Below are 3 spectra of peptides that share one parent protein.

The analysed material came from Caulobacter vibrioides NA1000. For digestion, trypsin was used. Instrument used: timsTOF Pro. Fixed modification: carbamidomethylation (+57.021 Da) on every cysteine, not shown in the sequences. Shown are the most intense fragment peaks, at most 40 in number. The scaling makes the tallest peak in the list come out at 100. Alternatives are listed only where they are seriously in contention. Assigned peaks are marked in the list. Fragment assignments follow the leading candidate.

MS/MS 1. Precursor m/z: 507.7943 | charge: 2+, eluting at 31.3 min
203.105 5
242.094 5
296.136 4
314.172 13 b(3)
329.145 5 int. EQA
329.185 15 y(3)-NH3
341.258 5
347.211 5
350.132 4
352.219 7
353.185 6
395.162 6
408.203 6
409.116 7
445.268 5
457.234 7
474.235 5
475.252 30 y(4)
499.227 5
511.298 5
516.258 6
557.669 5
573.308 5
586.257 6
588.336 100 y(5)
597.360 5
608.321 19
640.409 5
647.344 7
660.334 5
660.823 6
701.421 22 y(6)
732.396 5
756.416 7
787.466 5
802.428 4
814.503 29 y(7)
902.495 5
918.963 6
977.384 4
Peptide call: EALLLEQAK
Assignment confidence: 0.99
Could also be: nothing close

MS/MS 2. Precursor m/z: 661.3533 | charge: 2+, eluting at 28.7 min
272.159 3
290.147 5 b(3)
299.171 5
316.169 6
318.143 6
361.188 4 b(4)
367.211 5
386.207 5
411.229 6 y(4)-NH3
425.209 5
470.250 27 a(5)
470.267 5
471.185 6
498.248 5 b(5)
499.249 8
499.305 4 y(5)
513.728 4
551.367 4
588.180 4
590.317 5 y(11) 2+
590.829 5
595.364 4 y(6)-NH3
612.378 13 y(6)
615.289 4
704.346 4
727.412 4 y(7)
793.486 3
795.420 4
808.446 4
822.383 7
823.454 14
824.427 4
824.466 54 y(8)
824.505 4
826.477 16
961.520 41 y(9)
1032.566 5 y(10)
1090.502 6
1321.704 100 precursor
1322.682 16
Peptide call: AAFAHPDIAPGVR
Assignment confidence: 0.99
Could also be: nothing close

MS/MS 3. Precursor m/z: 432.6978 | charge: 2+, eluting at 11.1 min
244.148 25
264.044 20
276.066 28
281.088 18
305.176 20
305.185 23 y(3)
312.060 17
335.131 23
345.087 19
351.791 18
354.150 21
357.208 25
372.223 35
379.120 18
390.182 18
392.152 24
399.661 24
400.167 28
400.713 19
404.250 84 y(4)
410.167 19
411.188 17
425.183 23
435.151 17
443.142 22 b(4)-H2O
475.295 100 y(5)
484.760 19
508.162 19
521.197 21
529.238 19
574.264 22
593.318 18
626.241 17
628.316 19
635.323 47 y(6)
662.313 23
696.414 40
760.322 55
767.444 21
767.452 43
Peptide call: NDCAVSAK
Assignment confidence: 0.99
Could also be: nothing close

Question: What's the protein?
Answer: DNA 3'-5' helicase (addA, A0A0H3CCR6).

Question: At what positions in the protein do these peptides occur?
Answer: EALLLEQAK (313-321), NDCAVSAK (839-846), AAFAHPDIAPGVR (898-910).

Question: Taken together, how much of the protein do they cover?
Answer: Coverage: 30 of 1153 residues, 3%.